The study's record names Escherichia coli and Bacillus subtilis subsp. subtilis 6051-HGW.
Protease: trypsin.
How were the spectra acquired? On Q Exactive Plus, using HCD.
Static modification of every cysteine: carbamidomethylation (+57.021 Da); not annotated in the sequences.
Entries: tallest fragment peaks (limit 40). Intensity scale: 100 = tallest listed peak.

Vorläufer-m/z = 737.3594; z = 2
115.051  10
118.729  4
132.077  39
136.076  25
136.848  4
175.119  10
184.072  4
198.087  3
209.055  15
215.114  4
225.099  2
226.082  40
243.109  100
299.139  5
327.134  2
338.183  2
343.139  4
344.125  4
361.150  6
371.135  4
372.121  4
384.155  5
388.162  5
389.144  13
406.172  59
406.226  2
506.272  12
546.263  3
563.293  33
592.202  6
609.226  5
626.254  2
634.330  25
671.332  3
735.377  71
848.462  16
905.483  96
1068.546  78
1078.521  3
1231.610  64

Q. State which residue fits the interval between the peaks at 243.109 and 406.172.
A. Between the peaks lies a gap of 163.063, matching tyrosine (Y), for which the residue mass is 163.063.

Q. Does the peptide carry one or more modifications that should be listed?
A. Modifications to report: none.

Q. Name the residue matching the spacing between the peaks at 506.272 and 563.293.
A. Subtraction gives 57.021, which matches the residue mass of glycine (G) (57.021).

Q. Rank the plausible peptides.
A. NQYYGITAGPAYR
P(correct): 99%

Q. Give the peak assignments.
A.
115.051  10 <unknown>
118.729  4 <unknown>
132.077  39 <unknown>
136.076  25 <immonium Y>
136.848  4 <unknown>
175.119  10 <y1>
184.072  4 <unknown>
198.087  3 <unknown>
209.055  15 <unknown>
215.114  4 <a2>
225.099  2 <b2-H2O>
226.082  40 <b2-NH3>
243.109  100 <b2>
299.139  5 <YY-CO internal>
327.134  2 <YY internal>
338.183  2 <y2>
343.139  4 <unknown>
344.125  4 <unknown>
361.150  6 <unknown>
371.135  4 <unknown>
372.121  4 <unknown>
384.155  5 <YYG internal>
388.162  5 <b3-H2O>
389.144  13 <b3-NH3>
406.172  59 <b3>
406.226  2 <unknown>
506.272  12 <y4>
546.263  3 <y5-NH3>
563.293  33 <y5>
592.202  6 <unknown>
609.226  5 <b5-NH3>
626.254  2 <b5>
634.330  25 <y6>
671.332  3 <y12-H2O^2>
735.377  71 <y7>
848.462  16 <y8>
905.483  96 <y9>
1068.546  78 <y10>
1078.521  3 <unknown>
1231.610  64 <y11>

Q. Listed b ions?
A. b2, b3 and b5.